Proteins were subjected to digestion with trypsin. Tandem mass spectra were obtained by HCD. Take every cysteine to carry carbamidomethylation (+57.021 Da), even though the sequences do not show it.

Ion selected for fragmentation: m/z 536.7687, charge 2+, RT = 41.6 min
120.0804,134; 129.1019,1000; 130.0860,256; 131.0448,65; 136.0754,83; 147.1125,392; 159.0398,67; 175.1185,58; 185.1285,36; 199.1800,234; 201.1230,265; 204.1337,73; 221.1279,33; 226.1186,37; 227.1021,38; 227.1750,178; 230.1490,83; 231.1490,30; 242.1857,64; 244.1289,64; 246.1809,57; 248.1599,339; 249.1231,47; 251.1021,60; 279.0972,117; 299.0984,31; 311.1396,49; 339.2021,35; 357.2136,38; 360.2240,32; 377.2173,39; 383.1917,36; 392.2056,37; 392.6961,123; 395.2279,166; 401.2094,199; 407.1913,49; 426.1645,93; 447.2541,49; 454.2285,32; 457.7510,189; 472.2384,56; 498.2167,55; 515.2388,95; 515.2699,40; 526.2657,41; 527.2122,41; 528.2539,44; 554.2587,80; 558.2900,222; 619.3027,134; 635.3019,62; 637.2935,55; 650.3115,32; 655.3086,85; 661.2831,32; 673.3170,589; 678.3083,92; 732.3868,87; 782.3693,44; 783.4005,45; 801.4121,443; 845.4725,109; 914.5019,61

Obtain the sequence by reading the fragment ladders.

The precursor sits at m/z 536.7687 with charge 2+, so the neutral mass is 1071.523 Da.

y series, read from the C-terminus, starting from water plus a proton (19.018):
y1 147.1125: +128.0947 = K
y2 248.1599: +101.0474 = T
y3 395.2279: +147.0680 = F
y4 558.2900: +163.0621 = Y
y5 673.3170: +115.0270 = D
y6 801.4121: +128.0951 = K
y7 914.5019: +113.0898 = L/I
From the final y ion to the full peptide (MH+): 158.03 = D with the terminal +43.01

Series: b; read from: N-terminus; start: a proton (1.007):
b1 159.0398: +158.0325 = D with the terminal +43.01
b? 678.3083: +519.2685 = a gap, not read here
Taking water and the last b ion from MH+ leaves 376.21 = a gap, not read here

(carb)-DLKDYFTK, calculated mass 1071.524 Da, is the peptide that was matched. These steps cannot tell L from I.

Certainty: high, 99%
Marked peaks: 129.1019 = y1-H2O, 673.3170 = y5, 801.4121 = y6, 147.1125 = y1, 248.1599 = y2, 130.0860 = y1-NH3, 558.2900 = y4, 401.2094 = y6²⁺, 457.7510 = y7²⁺, 395.2279 = y3, 120.0804 = Imm-F, 392.6961 = y6-NH3²⁺, 279.0972 = int. DY, 426.1645 = int. DYF, 678.3083 = b5, 655.3086 = y5-H2O, 136.0754 = Imm-Y, 230.1490 = y2-H2O, 554.2587 = int. KDYF, 159.0398 = b1, 131.0448 = a1, 244.1289 = a2, 242.1857 = int. LK, 914.5019 = y7, 251.1021 = int. DY-CO, 498.2167 = b4-NH3, 407.1913 = int. KDY, 311.1396 = int. YF, 249.1231 = b4-H2O²⁺, 783.4005 = y6-H2O, 528.2539 = precursor-NH3²⁺, 527.2122 = int. DYFT, 377.2173 = y3-H2O, 357.2136 = int. LKD, 392.2056 = y6-H2O²⁺, 383.1917 = b3-NH3, 650.3115 = a5, 661.2831 = b5-NH3